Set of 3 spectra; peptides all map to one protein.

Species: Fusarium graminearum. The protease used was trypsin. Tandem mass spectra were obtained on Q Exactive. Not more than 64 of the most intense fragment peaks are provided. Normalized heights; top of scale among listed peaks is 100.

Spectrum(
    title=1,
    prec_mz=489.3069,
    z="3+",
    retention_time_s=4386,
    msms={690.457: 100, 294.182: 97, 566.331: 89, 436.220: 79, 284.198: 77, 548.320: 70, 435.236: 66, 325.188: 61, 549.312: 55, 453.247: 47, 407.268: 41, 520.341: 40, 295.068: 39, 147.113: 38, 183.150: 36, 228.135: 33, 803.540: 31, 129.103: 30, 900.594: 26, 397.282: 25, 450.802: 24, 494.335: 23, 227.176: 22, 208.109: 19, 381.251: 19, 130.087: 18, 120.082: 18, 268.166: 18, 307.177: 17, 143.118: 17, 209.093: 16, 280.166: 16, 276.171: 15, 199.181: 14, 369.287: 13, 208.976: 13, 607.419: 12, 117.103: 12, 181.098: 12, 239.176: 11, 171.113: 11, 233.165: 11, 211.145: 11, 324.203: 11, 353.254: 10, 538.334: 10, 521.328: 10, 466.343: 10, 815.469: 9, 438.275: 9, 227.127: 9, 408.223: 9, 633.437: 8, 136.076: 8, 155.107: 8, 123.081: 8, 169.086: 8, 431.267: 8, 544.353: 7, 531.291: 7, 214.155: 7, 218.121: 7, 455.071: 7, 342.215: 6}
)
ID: QPVQLPLGLLIFK
Est. probability: 0.90
Explained peaks: 690.457 -> y6; 294.182 -> y2; 566.331 -> b5; 436.220 -> b4-NH3; 284.198 -> int(LGL); 548.320 -> b5-H2O; 435.236 -> b4-H2O; 325.188 -> b3; 453.247 -> b4; 407.268 -> y3; 147.113 -> y1; 183.150 -> int(LP-CO); 228.135 -> int(VQ); 803.540 -> y7; 129.103 -> y1-H2O; 900.594 -> y8; 397.282 -> int(LGLL); 450.802 -> y8++; 494.335 -> int(PLGLL); 227.176 -> int(LL); 208.109 -> b2-H2O; 381.251 -> y10+++; 130.087 -> y1-NH3; 120.082 -> imm. F; 268.166 -> int(PLG); 307.177 -> b3-H2O; 143.118 -> int(LG-CO); 209.093 -> b2-NH3; 276.171 -> y2-H2O; 199.181 -> int(LL-CO); 607.419 -> int(PLGLLI); 171.113 -> int(LG); 211.145 -> int(LP); 538.334 -> a5; 438.275 -> int(PVQL); 633.437 -> y5

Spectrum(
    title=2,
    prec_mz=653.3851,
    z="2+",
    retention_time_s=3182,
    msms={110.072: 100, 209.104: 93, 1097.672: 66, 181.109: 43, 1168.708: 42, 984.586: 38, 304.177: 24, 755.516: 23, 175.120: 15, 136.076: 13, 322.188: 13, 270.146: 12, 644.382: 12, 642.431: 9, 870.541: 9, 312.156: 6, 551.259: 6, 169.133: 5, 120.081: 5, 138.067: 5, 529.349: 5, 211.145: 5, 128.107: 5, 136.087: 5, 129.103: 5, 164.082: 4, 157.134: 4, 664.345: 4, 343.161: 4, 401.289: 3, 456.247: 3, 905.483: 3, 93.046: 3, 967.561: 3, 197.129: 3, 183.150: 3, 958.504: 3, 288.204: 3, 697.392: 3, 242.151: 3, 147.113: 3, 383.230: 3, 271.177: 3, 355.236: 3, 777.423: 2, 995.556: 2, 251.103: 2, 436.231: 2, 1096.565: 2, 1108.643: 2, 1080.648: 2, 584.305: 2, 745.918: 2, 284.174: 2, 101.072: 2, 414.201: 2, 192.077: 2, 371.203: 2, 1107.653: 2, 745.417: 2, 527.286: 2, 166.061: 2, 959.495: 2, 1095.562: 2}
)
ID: HAINDILQIIR
Est. probability: 0.99
Explained peaks: 110.072 -> imm. H; 209.104 -> b2; 1097.672 -> y9; 181.109 -> a2; 1168.708 -> y10; 984.586 -> y8; 304.177 -> b3-H2O; 755.516 -> y6; 175.120 -> y1; 322.188 -> b3; 644.382 -> prec-H2O++; 642.431 -> y5; 870.541 -> y7; 551.259 -> b5; 529.349 -> y4; 664.345 -> b6; 343.161 -> int(IND); 401.289 -> y3; 456.247 -> int(INDI); 905.483 -> b8; 967.561 -> y8-NH3; 288.204 -> y2; 242.151 -> int(LQ); 271.177 -> y2-NH3; 355.236 -> int(ILQ); 777.423 -> b7; 436.231 -> b4; 1080.648 -> y9-NH3; 101.072 -> imm. Q; 414.201 -> int(AIND)

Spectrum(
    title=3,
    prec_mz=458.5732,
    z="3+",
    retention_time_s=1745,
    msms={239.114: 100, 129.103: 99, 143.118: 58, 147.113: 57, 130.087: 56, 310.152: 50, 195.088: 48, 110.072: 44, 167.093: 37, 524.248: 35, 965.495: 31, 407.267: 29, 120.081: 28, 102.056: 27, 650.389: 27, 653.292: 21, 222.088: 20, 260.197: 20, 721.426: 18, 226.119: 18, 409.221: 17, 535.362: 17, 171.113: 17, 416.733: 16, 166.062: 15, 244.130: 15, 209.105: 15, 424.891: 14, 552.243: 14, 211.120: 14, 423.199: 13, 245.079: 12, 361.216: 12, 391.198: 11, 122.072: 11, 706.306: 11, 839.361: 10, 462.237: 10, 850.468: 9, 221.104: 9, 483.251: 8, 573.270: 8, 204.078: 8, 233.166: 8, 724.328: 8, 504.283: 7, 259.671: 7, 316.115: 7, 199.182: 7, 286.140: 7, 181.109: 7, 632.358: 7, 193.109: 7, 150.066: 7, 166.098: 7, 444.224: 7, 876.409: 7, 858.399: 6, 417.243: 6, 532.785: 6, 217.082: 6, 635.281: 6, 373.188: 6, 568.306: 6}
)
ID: THAVDEADKFLK
Est. probability: 0.99
Explained peaks: 239.114 -> b2; 129.103 -> y1-H2O; 143.118 -> int(AV-CO); 147.113 -> y1; 130.087 -> y1-NH3; 310.152 -> b3; 110.072 -> imm. H; 524.248 -> b5; 965.495 -> y8; 407.267 -> y3; 120.081 -> imm. F; 102.056 -> imm. E; 650.389 -> y5; 653.292 -> b6; 260.197 -> y2; 721.426 -> y6; 409.221 -> b4; 535.362 -> y4; 171.113 -> int(AV); 416.733 -> y7-H2O++; 244.130 -> int(DK); 209.105 -> int(HA); 424.891 -> y11+++; 211.120 -> a2; 423.199 -> int(HAVD); 245.079 -> int(DE); 361.216 -> y6++; 391.198 -> int(DKF); 839.361 -> b8; 462.237 -> int(ADKF); 850.468 -> y7; 221.104 -> b2-H2O; 483.251 -> y8++; 724.328 -> b7; 504.283 -> int(DKFL); 259.671 -> y4-NH3++; 316.115 -> int(DEA); 286.140 -> int(AVD); 181.109 -> int(HA-CO); 532.785 -> y9++; 217.082 -> int(DE-CO); 635.281 -> b6-H2O; 568.306 -> y10++

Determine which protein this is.
enoyl-[acyl-carrier-protein] reductase (FUG_LOCUS613, A0A2H3G8Q0, Gibberella zeae).

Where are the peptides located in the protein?
THAVDEADKFLK (155-166), QPVQLPLGLLIFK (329-341), HAINDILQIIR (363-373).

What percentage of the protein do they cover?
The sequence coverage is 36 of 419 residues, equal to 9%.